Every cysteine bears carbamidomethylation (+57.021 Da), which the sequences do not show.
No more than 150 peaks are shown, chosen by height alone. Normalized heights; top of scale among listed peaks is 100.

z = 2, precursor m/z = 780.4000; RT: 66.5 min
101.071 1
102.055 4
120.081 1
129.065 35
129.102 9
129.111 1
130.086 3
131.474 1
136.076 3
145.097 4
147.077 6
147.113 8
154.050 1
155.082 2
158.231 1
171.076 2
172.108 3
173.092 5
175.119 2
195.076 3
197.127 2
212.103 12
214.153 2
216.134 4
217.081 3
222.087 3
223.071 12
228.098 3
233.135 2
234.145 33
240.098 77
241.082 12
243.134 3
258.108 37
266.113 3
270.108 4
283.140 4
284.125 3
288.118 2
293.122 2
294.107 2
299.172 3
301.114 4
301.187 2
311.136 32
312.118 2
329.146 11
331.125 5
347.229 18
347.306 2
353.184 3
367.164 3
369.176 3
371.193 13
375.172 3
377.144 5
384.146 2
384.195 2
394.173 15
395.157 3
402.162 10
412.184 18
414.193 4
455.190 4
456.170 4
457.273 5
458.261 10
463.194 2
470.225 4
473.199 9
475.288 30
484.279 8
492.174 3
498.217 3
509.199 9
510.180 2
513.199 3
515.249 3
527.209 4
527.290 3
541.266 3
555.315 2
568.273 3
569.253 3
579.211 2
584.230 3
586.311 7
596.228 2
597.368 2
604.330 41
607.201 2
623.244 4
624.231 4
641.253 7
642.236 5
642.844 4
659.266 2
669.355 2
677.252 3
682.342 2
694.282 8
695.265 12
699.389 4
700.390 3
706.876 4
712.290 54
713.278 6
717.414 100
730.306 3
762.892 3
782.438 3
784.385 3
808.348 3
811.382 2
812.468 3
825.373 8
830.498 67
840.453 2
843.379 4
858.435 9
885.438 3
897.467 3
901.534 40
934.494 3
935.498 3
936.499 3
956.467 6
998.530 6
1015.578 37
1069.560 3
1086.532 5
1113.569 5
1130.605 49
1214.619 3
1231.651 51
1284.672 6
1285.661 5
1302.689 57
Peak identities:
- 147.113: y1
- 234.145: y2
- 347.229: y3
- 475.288: y4
- 604.330: y5
- 717.414: y6
- 830.498: y7
- 901.534: y8
- 1015.578: y9
- 1130.605: y10
- 1231.651: y11
- 1302.689: y12
- 258.108: b2
- 329.146: b3
- 659.266: b6
- 730.306: b7
- 843.379: b8
- 956.467: b9
- 129.102: y1-18
- 130.086: y1-17
- 216.134: y2-18
- 457.273: y4-18
- 458.261: y4-17
- 1113.569: y10-17
- 1214.619: y11-17
- 1284.672: y12-18
- 642.844: y12-18^2
- 706.876: y13-18^2
- 240.098: b2-18
- 241.082: b2-17
- 311.136: b3-18
- 312.118: b3-17
- 412.184: b4-18
- 527.209: b5-18
- 641.253: b6-18
- 642.236: b6-17
- 712.290: b7-18
- 713.278: b7-17
- 825.373: b8-18
- 102.055: a1
- 145.097: int(AT-28)
- 155.082: int(AT-18)
- 173.092: int(AT)
- 217.081: int(TD)
- 243.134: int(LE)
- 270.108: int(ATD-18)
- 288.118: int(ATD)
- 299.172: int(NAI)
- 301.114: int(DNA)
- 331.125: int(TDN)
- 353.184: int(LEQ-18)
- 371.193: int(LEQ)
- 402.162: int(ATDN)
- 484.279: int(ILEQ)
- 101.071: imm. Q
Peptide call: EQATDNAILEQISK
Confidence in the match: almost certain, 99%
Next best: none in contention
PTMs: none | Elemental formula: C65H110N18O26 | Calculated mass: 1558.7839 Da | Precursor mass error: +1.0 ppm | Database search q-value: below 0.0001 | Source protein: peptidylprolyl isomerase (KIW84_020261, A0A9D5B8B1) | Taxon: Pisum sativum | Observed mass: 1558.785 Da

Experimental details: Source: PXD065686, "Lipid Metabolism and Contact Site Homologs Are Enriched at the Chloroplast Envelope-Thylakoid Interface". Sample source (organism): Lathyrus oleraceus. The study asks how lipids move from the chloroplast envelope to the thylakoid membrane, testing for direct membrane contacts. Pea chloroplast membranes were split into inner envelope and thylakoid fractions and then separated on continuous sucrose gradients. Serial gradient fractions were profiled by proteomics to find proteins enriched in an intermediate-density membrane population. Sample conditions: material: chloroplast membrane fraction; extract: sucrose gradient membrane fraction, in-gel tryptic digest. enzyme=trypsin. The instrument used was Orbitrap Eclipse.